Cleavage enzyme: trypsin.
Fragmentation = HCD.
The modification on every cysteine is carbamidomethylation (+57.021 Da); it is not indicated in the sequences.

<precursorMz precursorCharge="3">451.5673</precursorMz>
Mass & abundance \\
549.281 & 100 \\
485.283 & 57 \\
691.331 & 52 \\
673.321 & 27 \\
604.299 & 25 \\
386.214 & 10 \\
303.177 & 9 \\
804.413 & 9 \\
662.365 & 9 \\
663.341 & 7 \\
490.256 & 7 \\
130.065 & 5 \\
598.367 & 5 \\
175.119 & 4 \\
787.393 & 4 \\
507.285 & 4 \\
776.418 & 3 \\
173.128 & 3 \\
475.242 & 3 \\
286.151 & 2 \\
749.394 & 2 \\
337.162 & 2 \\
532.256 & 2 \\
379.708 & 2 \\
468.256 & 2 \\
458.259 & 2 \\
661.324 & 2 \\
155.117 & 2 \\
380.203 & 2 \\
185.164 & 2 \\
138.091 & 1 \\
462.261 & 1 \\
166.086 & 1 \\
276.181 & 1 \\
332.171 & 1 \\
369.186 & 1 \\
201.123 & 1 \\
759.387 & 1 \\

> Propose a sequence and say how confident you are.
RFWNSIVM[Oxidation]QR - very high

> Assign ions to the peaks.
- int. SI-CO, 173.128
- y1, 175.119
- int. SI, 201.123
- a2, 276.181
- y2-NH3, 286.151
- y2, 303.177
- b5-H2O 2+, 337.162
- y3-CH4SO, 386.214
- a3, 462.261
- y4-CH4SO, 485.283
- b3, 490.256
- y4-NH3, 532.256
- y4, 549.281
- y5-CH4SO, 598.367
- b4, 604.299
- y5, 662.365
- a5, 663.341
- b5-H2O, 673.321
- b5, 691.331
- y6, 749.394
- a6, 776.418
- b6-NH3, 787.393
- b6, 804.413

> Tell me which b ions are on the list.
b3, b4, b5 and b6.